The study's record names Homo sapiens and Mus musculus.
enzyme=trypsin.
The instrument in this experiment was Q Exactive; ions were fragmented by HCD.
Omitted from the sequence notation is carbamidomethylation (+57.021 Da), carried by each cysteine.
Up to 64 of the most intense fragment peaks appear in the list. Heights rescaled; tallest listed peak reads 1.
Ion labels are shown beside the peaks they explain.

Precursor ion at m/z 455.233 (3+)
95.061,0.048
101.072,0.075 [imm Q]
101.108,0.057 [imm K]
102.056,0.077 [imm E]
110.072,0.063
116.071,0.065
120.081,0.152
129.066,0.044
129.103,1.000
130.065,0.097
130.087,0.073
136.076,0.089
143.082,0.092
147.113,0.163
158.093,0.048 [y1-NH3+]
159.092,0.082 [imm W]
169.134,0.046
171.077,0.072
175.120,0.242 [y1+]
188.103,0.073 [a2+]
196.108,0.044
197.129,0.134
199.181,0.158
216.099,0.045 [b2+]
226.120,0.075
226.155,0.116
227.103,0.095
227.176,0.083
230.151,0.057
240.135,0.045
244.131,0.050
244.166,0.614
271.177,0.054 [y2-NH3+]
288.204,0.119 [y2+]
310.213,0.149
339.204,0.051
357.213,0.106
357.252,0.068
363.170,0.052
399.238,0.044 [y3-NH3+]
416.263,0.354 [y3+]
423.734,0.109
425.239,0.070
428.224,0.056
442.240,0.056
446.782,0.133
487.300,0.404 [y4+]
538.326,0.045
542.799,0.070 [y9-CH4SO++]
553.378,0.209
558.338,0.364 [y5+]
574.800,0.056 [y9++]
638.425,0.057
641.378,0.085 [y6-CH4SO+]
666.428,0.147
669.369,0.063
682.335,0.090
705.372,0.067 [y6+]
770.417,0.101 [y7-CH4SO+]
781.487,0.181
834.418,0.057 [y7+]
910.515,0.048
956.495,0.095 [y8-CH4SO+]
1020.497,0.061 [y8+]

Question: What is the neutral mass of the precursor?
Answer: Multiplying (m/z − 1.00728) by 3 gives a neutral mass of 1362.677 Da.

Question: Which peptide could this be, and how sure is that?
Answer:
- NTKWEM[Oxidation]AAQLR	99%

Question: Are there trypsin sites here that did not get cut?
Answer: Yes, 1; the enzyme did not cut after K3.

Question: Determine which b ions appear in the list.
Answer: b2.

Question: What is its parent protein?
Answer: Neurofilament heavy polypeptide (NEFH, P12036, Homo sapiens), residues 373 to 383; the same sequence is also encoded elsewhere (other genes: 1).

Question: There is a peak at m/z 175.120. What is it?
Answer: The signal at m/z 175.120 corresponds to y1+, namely the last residue (R), charge 1+.